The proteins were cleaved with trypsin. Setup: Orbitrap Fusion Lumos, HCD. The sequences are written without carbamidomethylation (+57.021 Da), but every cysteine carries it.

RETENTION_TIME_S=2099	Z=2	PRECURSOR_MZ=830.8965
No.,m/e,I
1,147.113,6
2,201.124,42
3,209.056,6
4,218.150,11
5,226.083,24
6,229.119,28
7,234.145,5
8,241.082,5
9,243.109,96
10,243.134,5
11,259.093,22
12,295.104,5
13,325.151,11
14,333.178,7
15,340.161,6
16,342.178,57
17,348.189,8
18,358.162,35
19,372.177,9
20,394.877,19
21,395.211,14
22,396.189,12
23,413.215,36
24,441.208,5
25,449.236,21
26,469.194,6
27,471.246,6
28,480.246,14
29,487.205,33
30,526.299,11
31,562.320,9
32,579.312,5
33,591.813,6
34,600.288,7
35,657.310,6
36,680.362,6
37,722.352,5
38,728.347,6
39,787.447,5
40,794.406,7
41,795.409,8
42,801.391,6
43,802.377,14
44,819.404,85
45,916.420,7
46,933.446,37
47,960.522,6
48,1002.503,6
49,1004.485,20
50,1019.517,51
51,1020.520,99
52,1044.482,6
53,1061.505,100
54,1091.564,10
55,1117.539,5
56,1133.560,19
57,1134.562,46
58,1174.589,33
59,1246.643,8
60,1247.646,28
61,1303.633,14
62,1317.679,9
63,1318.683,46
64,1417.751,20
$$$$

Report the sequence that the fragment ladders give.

Precursor m/z = 830.8965, charge = 2+, neutral mass = 1659.778 Da.

Series: y; read from: C-terminus; start: water plus a proton (19.018):
y1 147.113: +128.095 = K
y2 234.145: +87.032 = S
y3 348.189: +114.044 = N
y4 449.236: +101.047 = T
y5 562.320: +113.084 = L/I
y6 722.352: +160.032 = C(+57.02)
y7 819.404: +97.052 = P
y8 933.446: +114.042 = N
y9 1004.485: +71.039 = A
y10 1061.505: +57.020 = G
y11 1174.589: +113.084 = L/I
y12 1303.633: +129.044 = E
Final y -> MH+: 357.15 = a stretch of undetermined residues

b series, N-terminal end first, starting from the mass of a proton (1.007):
b2 229.119: +228.112 = perhaps D + L/I, or E + V, or M + P (order unknown)
b3 358.162: +129.043 = E
b4 487.205: +129.043 = E
b5 600.288: +113.083 = L/I
b6 657.310: +57.022 = G
b7 728.347: +71.037 = A

Reading, N- to C-terminus: [gap 228.112]EELGANPCLTNSK (unresolved stretches are given as masses). I and L are not distinguished.

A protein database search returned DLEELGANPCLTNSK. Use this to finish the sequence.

DL accounts for the 228.112 gap (calc. 228.111).
Whole peptide: calculated 1659.777 Da, measured 1659.778.

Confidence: 0.99
Matched peaks:
- 147.113: y1
- 201.124: a2
- 229.119: b2
- 234.145: y2
- 241.082: int EE-H2O
- 243.134: int LE
- 259.093: int EE
- 340.161: int GANP
- 348.189: y3
- 358.162: b3
- 372.177: int LEE
- 449.236: y4
- 469.194: b4-H2O
- 487.205: b4
- 562.320: y5
- 600.288: b5
- 657.310: b6
- 722.352: y6
- 728.347: b7
- 801.391: y7-H2O
- 802.377: y7-NH3
- 819.404: y7
- 916.420: y8-NH3
- 933.446: y8
- 1004.485: y9
- 1044.482: y10-NH3
- 1061.505: y10
- 1174.589: y11
- 1303.633: y12
Probably co-isolated: NQVALNPQNTVFDAK (2+, m/z 829.93): y2 218.150, b2 243.109, y3 333.178, b3 342.178, b4 413.215, y4 480.246, b5 526.299, y5 579.312, y6 680.362, y7 794.406, y9 1019.517, y10 1133.560, y11 1246.643, y12 1317.679